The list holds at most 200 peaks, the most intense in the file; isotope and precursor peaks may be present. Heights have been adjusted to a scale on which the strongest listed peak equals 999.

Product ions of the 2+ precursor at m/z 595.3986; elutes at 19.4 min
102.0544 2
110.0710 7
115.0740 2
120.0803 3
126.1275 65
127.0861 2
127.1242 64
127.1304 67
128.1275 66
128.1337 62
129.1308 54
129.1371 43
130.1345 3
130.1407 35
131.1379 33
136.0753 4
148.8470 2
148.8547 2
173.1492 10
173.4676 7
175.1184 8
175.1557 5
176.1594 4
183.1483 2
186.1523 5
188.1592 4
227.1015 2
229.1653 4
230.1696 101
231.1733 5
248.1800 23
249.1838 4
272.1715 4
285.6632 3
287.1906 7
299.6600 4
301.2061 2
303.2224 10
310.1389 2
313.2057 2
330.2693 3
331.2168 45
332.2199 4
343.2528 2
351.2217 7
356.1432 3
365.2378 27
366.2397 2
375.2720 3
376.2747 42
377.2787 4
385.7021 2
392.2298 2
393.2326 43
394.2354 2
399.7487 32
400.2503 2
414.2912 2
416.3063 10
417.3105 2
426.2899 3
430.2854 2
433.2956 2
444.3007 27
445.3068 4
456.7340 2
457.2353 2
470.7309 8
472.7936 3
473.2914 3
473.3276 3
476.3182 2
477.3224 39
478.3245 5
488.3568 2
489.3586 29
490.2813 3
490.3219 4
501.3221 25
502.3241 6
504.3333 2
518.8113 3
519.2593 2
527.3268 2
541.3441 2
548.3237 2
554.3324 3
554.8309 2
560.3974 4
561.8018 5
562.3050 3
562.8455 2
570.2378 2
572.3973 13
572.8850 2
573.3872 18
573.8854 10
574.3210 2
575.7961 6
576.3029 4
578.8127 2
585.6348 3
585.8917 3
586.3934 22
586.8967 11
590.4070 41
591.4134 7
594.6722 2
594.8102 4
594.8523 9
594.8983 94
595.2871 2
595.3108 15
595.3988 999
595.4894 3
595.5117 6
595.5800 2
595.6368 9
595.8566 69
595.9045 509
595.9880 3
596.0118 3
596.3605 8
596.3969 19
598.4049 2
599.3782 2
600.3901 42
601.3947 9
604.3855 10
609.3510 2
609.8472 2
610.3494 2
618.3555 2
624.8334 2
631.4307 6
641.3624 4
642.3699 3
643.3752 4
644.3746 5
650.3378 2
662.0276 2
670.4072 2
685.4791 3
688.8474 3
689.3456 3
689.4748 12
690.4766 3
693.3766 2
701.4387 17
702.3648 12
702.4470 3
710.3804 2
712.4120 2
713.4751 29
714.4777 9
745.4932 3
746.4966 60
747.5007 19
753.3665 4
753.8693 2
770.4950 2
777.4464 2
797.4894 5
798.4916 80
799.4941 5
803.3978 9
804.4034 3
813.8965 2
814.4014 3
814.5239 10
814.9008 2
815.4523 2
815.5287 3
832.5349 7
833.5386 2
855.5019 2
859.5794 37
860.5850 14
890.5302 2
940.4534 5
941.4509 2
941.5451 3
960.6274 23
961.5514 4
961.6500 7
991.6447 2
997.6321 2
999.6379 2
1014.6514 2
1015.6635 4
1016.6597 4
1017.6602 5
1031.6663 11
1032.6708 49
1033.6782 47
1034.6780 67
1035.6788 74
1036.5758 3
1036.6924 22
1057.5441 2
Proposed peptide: [+229.1629]-TIGVLTK[+229.1629]
Est. probability: 0.90
Not ruled out: [+229.1629]-TIGVITK[+229.1629] (confidence 0.05)
Modified residues: a TMT 6/10/11-plex tag on the N-terminus and a TMT 6/10/11-plex tag on K7
Formula: C49[13C]8H102N10[15N]2O14
Theoretical neutral mass: 1188.7848 Da
Intensity explained: 56%
Precursor neutral mass: 1188.783 Da
Assigned peaks, assuming the first: y_1 376.27; y_2 477.32; y_3 590.41; y_4 689.47; y_5 746.50; y_6 859.58; b_1 331.22; b_2 444.30; b_3 501.32; b_4 600.39; b_5 713.48; b_6 814.52; y_3-H2O 572.40; y_5-NH3 2+ 365.24; b_2-H2O 426.29; a_1 303.22; a_2 416.31; a_3 473.33; a_5 685.48; p-H2O 2+ 586.39; p 2+ 595.40; tag ion 230.17; tag reporter 126.13; tag reporter 127.12; tag reporter 127.13; tag reporter 128.13; tag reporter 128.13; tag reporter 129.13; tag reporter 129.14; tag reporter 130.13; tag reporter 130.14; tag reporter 131.14; tag ion isotope 231.17; b_1 isotope 332.22; y_1 isotope 377.28; a_2 isotope 417.31; b_2 isotope 445.31; y_2 isotope 478.32; b_3 isotope 502.32; p-H2O 2+ isotope 586.90; y_3 isotope 591.41; b_4 isotope 601.39; y_4 isotope 690.48; b_5 isotope 714.48; y_5 isotope 747.50; b_6 isotope 815.53; y_6 isotope 860.59

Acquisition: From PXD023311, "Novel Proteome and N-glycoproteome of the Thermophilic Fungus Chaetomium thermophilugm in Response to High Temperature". The sample under study is from Thermochaetoides thermophila. Recorded for this sample: strain: CGMCC 3.17990; material: mycelium; medium: CCM medium; time: 3 days growth; temperature: 30, 50 and 55 °C mixed in one TMT set; fraction: 6. Digestion was done with trypsin. Peptides were fragmented with HCD and the spectra were recorded on Q Exactive Plus.